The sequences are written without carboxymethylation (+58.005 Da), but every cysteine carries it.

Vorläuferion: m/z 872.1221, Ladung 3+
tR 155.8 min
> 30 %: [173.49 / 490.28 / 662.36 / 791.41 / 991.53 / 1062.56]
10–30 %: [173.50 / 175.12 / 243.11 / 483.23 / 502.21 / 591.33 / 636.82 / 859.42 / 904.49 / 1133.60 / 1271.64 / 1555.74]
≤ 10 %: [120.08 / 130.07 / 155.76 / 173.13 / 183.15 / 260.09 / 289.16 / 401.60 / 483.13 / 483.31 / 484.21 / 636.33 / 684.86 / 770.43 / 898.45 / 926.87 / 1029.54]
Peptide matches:
- VGEDTPFLGIQNPLAASLEATPAFR (99%)
Mods: none
Monoisotopic mass: 2613.3439 Da
Precursor error: +0.2 ppm
Cleavages seen: 13 of 24
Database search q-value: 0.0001
Observed mass: 2613.344 Da
Fragment assignments: 120.08 = immonium F, 175.12 = y1, 243.11 = int. QN, 484.21 = b5-H2O, 490.28 = y4, 502.21 = b5, 591.33 = y5, 662.36 = y6, 791.41 = y7, 859.42 = b8, 904.49 = y8, 991.53 = y9, 1029.54 = b10, 1062.56 = y10, 1133.60 = y11, 1271.64 = b12

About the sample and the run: Species: Homo sapiens. Conditions of this sample: material: immortalized podocytes, streptavidin pulldown; treatment: BioID bait Rac1; genotype: nucleotide-free mutant. The proteins underwent trypsin digestion. The peptides were measured on Orbitrap Fusion.